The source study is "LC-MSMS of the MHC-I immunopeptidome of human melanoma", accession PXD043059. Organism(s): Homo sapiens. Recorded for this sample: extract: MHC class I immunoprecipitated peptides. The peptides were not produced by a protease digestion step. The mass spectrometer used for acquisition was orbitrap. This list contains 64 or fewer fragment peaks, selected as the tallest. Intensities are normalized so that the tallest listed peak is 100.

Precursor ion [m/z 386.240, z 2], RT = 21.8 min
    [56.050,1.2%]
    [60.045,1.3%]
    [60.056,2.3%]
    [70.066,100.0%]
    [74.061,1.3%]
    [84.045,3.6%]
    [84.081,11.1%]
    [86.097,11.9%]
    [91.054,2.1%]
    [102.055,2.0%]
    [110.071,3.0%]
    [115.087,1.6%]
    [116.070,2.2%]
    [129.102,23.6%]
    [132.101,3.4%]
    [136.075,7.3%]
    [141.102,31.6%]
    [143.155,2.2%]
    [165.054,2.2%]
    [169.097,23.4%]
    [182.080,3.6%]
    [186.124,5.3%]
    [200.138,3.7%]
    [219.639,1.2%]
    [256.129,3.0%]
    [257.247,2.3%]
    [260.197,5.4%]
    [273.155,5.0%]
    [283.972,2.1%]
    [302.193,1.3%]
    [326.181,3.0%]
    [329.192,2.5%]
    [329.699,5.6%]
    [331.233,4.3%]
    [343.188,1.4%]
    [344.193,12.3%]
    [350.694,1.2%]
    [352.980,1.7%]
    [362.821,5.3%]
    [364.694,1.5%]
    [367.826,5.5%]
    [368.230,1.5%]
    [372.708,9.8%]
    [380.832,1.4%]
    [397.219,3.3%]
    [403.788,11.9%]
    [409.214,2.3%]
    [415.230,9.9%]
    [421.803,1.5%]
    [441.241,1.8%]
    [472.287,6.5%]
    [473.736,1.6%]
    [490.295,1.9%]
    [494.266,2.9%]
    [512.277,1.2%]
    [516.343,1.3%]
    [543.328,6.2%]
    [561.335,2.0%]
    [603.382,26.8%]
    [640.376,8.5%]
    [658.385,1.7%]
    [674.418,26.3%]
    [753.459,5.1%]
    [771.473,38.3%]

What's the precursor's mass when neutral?
It comes to 770.465 Da, via (m/z − 1.00728) × 2.

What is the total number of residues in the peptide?
Residue count: 8.

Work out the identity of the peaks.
{"60.045": "Imm-S", "70.066": "Imm-P", "84.081": "Imm-K-17", "86.097": "Imm-L/I", "132.101": "y1", "141.102": "a2", "169.097": "b2", "186.124": "int(GK)", "200.138": "int(KA)", "256.129": "b3", "260.197": "y2", "273.155": "int(SGK)", "302.193": "y6^2", "331.233": "y3", "344.193": "int(ASGK)", "441.241": "b5", "494.266": "b6-18", "512.277": "b6", "516.343": "y5", "603.382": "y6", "640.376": "b7", "674.418": "y7", "771.473": "prec"}

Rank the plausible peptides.
PASGKAKL (secure, 98%)